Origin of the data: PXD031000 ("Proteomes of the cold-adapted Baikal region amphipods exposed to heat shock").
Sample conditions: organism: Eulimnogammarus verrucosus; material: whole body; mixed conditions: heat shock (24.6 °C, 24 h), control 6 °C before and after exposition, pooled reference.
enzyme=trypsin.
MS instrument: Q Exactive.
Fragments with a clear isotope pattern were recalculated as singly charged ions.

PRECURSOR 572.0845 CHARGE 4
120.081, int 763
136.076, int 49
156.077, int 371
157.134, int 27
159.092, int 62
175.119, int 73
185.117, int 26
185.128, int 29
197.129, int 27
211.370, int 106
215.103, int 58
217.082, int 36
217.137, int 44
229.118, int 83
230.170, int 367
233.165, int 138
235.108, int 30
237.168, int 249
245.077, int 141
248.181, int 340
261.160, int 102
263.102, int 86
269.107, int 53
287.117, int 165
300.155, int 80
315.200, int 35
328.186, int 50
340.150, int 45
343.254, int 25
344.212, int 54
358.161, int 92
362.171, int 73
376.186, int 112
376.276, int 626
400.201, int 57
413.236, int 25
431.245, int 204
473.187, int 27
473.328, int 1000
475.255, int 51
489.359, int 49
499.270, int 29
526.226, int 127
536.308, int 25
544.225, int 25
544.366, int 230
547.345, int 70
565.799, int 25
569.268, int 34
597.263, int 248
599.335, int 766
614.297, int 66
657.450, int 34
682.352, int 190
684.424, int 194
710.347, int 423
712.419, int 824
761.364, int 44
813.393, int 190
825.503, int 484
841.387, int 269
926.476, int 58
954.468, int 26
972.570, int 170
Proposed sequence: [+229.1629]-NSPAIIFIDEIDAIAPK[+229.1629] [confident]
Molecular formula: C100[13C]8H175N21[15N]2O30
Mass error: +0.2 ppm
Explained intensity: 65%
Bond coverage: 10 of 16
Precursor neutral mass: 2284.309 Da
Residues whose order the peaks leave open: P3-A4, I8-A13
Annotated peaks:
ion	m/z
imm F	120.081
internal AI-28	157.134
internal AI	185.128
internal DE-28	217.082
internal ID	229.118
cleaved tag	230.170
internal IF-28	233.165
y(2)^2	237.168
internal DE	245.077
internal IF	261.160
internal IDA	300.155
internal IDE-18	340.150
b(1)	344.212
internal IDE	358.161
internal FID	376.186
y(1)	376.276
b(2)-18	413.236
b(2)	431.245
internal DEID	473.187
y(2)	473.328
y(3)	544.366
b(4)	599.335
y(4)	657.450
a(5)	684.424
b(5)	712.419
b(6)	825.503
b(7)	972.570